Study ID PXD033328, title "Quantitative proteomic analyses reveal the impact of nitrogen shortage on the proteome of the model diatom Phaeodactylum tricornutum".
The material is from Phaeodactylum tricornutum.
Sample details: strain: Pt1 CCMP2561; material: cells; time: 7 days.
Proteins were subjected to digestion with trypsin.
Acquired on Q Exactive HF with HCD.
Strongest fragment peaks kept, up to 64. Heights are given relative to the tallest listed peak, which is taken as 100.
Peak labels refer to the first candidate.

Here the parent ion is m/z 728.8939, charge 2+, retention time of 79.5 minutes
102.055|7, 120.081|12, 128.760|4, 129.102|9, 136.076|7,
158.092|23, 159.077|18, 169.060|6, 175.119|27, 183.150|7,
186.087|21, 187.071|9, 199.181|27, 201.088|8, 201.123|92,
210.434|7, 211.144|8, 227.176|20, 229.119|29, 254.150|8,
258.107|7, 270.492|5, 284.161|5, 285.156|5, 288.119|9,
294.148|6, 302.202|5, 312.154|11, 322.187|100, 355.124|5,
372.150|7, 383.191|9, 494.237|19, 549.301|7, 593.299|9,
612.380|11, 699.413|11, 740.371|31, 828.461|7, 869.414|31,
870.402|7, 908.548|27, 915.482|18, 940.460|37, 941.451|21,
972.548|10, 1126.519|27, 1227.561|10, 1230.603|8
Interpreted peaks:
175.12,y1
612.38,y6
699.41,y7
828.46,y8
915.48,y9
1230.60,y11
227.18,b2
158.09,y1-NH3
740.37,b6-H2O
199.18,a2
254.15,int PVG
284.16,int SPV
102.06,imm. E
Shortlist:
1. ILEWSESPVGALR (confidence 99%)
Modified residues: none | Molecular formula: C66H105N17O20 | Calculated monoisotopic mass: 1455.7722 Da | Mass error: +0.7 ppm | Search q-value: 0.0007 | Neutral mass: 1455.773 Da